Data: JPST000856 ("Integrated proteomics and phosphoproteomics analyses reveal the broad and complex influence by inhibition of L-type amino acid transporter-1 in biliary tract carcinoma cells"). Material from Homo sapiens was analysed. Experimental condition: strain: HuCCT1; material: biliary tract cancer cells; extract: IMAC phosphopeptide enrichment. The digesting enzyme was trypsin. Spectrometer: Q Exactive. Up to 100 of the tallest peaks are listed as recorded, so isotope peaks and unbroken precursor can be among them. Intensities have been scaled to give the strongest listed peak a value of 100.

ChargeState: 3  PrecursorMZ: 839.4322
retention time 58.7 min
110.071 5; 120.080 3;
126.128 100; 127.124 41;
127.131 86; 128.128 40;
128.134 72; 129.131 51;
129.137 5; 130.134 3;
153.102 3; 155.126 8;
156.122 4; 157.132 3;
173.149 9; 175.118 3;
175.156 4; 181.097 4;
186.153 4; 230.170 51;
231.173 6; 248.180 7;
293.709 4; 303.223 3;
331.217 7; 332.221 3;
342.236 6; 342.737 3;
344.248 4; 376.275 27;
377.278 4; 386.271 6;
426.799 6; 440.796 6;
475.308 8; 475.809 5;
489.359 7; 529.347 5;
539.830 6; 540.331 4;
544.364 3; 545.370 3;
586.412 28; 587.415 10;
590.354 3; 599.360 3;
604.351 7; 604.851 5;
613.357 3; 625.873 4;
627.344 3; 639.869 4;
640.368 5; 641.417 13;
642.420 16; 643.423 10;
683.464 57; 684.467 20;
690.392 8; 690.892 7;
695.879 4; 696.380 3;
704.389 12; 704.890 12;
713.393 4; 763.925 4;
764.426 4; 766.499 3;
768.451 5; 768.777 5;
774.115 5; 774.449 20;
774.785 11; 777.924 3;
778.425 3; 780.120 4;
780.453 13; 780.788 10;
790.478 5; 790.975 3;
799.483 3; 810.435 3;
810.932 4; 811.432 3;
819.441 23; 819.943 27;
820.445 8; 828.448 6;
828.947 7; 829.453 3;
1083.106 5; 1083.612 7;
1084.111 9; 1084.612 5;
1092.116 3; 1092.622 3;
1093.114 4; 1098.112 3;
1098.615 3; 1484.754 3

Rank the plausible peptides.
(+229.16)-RK(+229.16)HS(+79.97)EEAEFT(+79.97)PPLK(+229.16) (99%)

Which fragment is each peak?
- H immonium, 110.071
- F immonium, 120.080
- tag reporter, 126.128
- tag reporter, 127.124
- tag reporter, 127.131
- tag reporter, 128.128
- tag reporter, 128.134
- tag reporter, 129.131
- tag reporter, 129.137
- tag reporter, 130.134
- intact tag, 230.170
- intact tag iso1, 231.173
- y3++, 293.709
- y4++, 342.236
- y4++ iso1, 342.737
- y1+, 376.275
- y1+ iso1, 377.278
- b1+, 386.271
- b3++, 440.796
- b4-H3PO4++, 475.308
- b4-H3PO4++ iso1, 475.809
- y2+, 489.359
- b5-H3PO4++, 539.830
- b5-H3PO4++ iso1, 540.331
- y3+, 586.412
- y3+ iso1, 587.415
- b6-H3PO4++, 604.351
- b6-H3PO4++ iso1, 604.851
- b7-H3PO4++, 639.869
- b7-H3PO4++ iso1, 640.368
- y4+, 683.464
- y4+ iso1, 684.467
- b8-H3PO4++, 704.389
- b8-H3PO4++ iso1, 704.890
- y5-H3PO4+, 766.499
- b9-H3PO4++, 777.924
- b9-H3PO4++ iso1, 778.425

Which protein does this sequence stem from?
DNA-directed RNA polymerase I subunit RPA43 (POLR1F, Q3B726), residues 313 to 326.

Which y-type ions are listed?
y1, y2, y3 and y4.

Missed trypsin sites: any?
No cut occurred after R1 and K2, so the count is 2.